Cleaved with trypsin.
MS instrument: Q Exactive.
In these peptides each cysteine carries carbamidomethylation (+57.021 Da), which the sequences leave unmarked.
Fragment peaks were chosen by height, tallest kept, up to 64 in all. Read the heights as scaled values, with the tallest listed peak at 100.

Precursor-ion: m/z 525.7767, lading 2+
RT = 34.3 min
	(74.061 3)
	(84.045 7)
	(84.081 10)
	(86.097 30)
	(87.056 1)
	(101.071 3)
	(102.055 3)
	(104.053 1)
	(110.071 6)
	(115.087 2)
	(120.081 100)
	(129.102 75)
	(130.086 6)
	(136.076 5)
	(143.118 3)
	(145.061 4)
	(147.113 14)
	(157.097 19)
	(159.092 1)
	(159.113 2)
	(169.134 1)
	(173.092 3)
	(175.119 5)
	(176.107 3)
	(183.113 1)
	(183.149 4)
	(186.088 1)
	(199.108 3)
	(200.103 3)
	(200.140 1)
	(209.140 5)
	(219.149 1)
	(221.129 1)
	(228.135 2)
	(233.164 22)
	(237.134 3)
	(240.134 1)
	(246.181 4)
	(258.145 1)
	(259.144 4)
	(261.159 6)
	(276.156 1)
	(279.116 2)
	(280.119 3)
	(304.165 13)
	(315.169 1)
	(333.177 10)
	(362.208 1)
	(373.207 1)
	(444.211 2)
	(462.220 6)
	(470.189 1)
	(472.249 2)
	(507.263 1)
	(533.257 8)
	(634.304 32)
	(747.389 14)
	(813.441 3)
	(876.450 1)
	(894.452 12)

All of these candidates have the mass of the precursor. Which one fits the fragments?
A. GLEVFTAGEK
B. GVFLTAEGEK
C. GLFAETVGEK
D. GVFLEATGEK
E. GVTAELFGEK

B
b and y ions matched in the spectrum: 3 for A, 10 for B, 3 for C, 8 for D and 6 for E.

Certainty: near certain, 99%
Identified fragments: 147.113 y1 +K, 276.156 y2 +E, 333.177 y3 +G, 462.220 y4 +E, 533.257 y5 +A, 634.304 y6 +T, 747.389 y7 +L, 894.452 y8 +F, 157.097 b2 +GV, 304.165 b3 +F, 130.086 y1-NH3, 258.145 y2-H2O, 315.169 y3-H2O, 444.211 y4-H2O, 876.450 y8-H2O, 129.102 a2, 173.092 TA internal, 233.164 FL-CO internal, 261.159 FL internal, 362.208 FLT internal, 74.061 imm. T, 84.045 imm. E-H2O, 84.081 imm. K-NH3, 86.097 imm. L/I, 102.055 imm. E, 120.081 imm. F